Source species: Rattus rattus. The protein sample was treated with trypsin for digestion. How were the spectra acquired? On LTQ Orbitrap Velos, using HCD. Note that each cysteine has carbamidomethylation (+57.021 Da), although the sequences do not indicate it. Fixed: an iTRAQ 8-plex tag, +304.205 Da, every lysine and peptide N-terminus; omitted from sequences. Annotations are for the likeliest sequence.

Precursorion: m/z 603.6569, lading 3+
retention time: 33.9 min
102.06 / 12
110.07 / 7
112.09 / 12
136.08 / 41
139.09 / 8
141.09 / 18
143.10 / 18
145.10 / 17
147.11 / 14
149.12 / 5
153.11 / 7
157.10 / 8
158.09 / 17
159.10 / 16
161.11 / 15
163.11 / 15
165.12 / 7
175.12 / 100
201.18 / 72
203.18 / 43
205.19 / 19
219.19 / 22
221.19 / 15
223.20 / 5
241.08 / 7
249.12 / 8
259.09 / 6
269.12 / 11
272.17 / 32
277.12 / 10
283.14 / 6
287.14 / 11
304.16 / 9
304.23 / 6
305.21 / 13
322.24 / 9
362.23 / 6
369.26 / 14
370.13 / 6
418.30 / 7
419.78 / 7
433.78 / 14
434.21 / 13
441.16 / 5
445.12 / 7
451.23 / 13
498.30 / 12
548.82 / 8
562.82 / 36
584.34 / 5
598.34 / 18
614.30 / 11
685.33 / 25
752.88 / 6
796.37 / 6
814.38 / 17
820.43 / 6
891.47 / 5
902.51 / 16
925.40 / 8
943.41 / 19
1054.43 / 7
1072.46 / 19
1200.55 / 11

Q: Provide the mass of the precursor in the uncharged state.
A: The calculation (m/z − 1.00728) × 3 returns 1807.949 Da.

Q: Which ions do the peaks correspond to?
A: {"175.12": "y1+", "136.08": "immonium Y", "562.82": "b4++", "685.33": "y5+", "943.41": "y7+", "1072.46": "y8+", "598.34": "b5++", "158.09": "y1-NH3+", "814.38": "y6+", "369.26": "b1++", "433.78": "b2++", "434.21": "y3-NH3+", "451.23": "y3+", "305.21": "whole tag", "498.30": "b3++", "102.06": "immonium E", "112.09": "immonium R-NH3", "614.30": "y4+", "287.14": "y2-NH3+", "277.12": "internal FE", "304.16": "y2+", "925.40": "y7-H2O+", "249.12": "internal FE-CO", "241.08": "internal EE-H2O", "1054.43": "y8-H2O+", "796.37": "y6-H2O+", "259.09": "internal EE"}

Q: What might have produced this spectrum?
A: KEEEAYFER (confident)

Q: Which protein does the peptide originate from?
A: Pre-mRNA-splicing factor 18 (Prpf18, Q9JKB8, Rattus norvegicus), residues 36 to 44; the same sequence is also encoded elsewhere (other genes: 1).

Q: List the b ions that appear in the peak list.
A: b1, b2, b3, b4 and b5.

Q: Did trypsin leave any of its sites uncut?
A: 1, namely after K1.

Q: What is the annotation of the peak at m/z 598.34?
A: The ion b5++ gives the peak at m/z 598.34; it corresponds to the first 5 residues (KEEEA), charge 2+.